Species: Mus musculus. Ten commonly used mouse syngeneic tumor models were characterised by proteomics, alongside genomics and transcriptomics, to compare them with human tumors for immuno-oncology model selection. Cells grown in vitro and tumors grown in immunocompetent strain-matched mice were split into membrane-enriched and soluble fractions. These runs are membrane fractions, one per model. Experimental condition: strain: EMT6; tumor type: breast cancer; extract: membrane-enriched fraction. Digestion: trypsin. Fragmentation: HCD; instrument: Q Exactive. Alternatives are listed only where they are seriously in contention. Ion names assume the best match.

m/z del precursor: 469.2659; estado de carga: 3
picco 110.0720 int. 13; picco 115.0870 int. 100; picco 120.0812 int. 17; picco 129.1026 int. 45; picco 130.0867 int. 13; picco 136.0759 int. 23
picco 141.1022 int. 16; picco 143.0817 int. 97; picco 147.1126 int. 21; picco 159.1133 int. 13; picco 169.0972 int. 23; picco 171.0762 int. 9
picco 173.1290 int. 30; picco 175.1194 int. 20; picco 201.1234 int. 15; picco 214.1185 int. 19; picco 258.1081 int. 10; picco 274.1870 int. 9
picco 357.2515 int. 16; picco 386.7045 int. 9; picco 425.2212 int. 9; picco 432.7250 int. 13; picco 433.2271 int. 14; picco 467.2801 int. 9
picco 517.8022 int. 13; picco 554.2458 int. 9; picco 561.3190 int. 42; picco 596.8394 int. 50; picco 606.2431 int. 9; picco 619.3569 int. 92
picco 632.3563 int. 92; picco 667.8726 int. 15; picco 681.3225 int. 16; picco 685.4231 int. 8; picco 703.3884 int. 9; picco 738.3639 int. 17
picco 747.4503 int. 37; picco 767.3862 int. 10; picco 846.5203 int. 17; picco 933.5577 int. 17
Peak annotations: 115.0870 [a2]; 120.0812 [F immonium]; 143.0817 [b2]; 175.1194 [y1]; 214.1185 [b3]; 467.2801 [y8++]; 517.8022 [y9++]; 561.3190 [y10++]; 596.8394 [y11++]; 619.3569 [y5]; 632.3563 [y12++]; 667.8726 [y13++]; 747.4503 [y6]; 846.5203 [y7]; 933.5577 [y8]
Peptide call: AAAASTSVKPIFSR (99%)
PTMs: none
Precursor mass error: +2.4 ppm
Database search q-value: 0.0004
Protein match: NADH dehydrogenase [ubiquinone] 1 alpha subcomplex subunit 6 (Ndufa6, Q9CQZ5)
Location: 13-26
Measured neutral mass: 1404.776 Da
Cleavage: one end was not made by the enzyme
Order not shown by the fragments: P10-S13